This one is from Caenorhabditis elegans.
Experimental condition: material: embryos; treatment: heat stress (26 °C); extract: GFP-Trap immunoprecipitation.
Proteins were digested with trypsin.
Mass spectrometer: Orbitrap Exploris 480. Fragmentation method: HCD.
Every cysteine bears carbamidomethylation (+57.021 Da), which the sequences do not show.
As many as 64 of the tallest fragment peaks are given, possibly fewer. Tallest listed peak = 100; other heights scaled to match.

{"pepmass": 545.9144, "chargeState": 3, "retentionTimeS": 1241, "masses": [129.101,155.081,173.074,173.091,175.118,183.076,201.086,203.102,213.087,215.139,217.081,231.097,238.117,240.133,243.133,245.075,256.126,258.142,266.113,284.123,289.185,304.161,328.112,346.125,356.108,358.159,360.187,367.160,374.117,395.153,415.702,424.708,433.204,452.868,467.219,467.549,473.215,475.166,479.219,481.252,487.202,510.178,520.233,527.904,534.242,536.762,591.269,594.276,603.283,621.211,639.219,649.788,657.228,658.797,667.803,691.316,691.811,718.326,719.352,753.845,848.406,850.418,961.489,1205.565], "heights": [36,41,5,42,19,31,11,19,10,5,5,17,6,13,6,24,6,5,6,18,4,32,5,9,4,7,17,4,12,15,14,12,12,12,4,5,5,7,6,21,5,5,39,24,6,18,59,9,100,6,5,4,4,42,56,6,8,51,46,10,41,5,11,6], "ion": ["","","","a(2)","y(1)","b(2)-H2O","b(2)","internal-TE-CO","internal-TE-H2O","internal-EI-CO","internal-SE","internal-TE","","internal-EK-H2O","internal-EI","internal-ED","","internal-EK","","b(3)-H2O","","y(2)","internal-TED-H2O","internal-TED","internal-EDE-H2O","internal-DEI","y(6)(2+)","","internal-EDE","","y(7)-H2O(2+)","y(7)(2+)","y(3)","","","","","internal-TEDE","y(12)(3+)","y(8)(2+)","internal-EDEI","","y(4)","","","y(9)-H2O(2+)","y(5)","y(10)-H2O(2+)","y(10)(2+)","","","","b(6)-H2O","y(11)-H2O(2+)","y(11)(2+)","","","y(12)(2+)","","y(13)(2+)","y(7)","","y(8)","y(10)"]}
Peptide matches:
#1 EATEDEIEKASEER	confident, 99%
PTMs: none
Formula: C65H106N18O31
Intensity explained: 76%
Bonds covered: 12 of 13
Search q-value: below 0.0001
Species: Caenorhabditis elegans
Observed mass: 1634.721 Da